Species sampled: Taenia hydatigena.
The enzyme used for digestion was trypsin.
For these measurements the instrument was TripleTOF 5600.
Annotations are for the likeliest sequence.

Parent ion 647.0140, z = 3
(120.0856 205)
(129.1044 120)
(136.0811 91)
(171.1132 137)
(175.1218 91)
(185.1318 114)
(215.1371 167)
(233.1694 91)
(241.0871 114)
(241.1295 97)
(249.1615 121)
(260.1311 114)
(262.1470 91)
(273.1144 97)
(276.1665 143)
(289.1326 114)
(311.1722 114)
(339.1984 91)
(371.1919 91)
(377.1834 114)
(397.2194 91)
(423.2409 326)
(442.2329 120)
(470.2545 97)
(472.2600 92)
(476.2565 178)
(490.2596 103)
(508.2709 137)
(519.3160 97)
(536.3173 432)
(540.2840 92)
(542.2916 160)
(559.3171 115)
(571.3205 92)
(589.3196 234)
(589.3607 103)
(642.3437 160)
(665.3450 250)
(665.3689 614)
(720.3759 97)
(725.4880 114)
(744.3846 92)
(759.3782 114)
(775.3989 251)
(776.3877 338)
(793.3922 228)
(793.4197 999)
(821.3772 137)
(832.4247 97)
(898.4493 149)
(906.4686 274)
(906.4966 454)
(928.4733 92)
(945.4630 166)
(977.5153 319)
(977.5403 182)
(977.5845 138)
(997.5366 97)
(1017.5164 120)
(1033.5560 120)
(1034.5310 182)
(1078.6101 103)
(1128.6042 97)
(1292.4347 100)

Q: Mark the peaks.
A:
ion	m/z
b2+	171.1132
y1+	175.1218
y2+	276.1665
b4-H2O+	311.1722
internal-IQE	371.1919
internal-AGTF	377.1834
y6++	397.2194
y3+	423.2409
internal-AIQE	442.2329
b5+	476.2565
y4+	536.3173
b6-H2O+	571.3205
y5+	665.3689
y6-H2O+	775.3989
y6-NH3+	776.3877
y6+	793.4197
y7+	906.4966
b10-NH3+	945.4630
y8+	977.5403
b11+	1033.5560
y9+	1078.6101
b12-H2O+	1128.6042

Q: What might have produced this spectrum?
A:
#1 VAGTFIGNTTAIQELFTR: secure, 99%

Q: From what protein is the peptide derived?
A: Tubulin beta chain (TcWFU_007257, A0ABR4QI87, Taenia crassiceps), residues 267 to 284 (not unique: other genes encoding it, 1).